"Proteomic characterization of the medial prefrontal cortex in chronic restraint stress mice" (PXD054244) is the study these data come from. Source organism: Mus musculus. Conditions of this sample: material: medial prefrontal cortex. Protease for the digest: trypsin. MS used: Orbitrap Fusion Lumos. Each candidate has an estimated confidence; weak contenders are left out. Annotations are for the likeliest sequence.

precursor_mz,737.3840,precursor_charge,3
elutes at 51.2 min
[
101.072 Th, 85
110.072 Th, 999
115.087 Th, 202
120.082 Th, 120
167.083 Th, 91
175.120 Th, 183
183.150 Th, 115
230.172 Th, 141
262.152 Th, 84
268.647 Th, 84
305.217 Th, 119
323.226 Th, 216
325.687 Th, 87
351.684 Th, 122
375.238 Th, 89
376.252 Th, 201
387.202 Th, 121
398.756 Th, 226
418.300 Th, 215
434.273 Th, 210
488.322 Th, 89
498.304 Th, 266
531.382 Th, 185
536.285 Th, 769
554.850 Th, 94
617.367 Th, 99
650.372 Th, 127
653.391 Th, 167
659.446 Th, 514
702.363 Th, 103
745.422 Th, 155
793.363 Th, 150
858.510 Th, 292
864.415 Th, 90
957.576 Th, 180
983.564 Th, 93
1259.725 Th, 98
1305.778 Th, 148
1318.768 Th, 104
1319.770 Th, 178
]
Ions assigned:
* 175.120 = y1 +R
* 262.152 = y2 +S
* 375.238 = y3 +L
* 488.322 = y4 +L
* 617.367 = y5 +E
* 745.422 = y6 +Q
* 858.510 = y7 +L
* 957.576 = y8 +V
* 376.252 = b1 +[+304.2071]-A
* 536.285 = b2 +C[+57.0215]
* 793.363 = b4 +PC[+57.0215]
* 864.415 = b5 +A
* 101.072 = immonium Q
* 305.217 = tag ion
Candidates:
1. [+304.2071]-AC[+57.0215]PC[+57.0215]ASSSQVLQELLSR - 0.99
Modified residues: a TMTpro tag on the N-terminus, carbamidomethylation on C2 and carbamidomethylation on C4; Calculated monoisotopic mass: 2209.1156 Da; Error: +6.6 ppm; Intensity explained: 34%; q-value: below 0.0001; Protein: Tenascin-R (Tnr, Q8BYI9); Organism: Mus musculus; Neutral mass: 2209.130 Da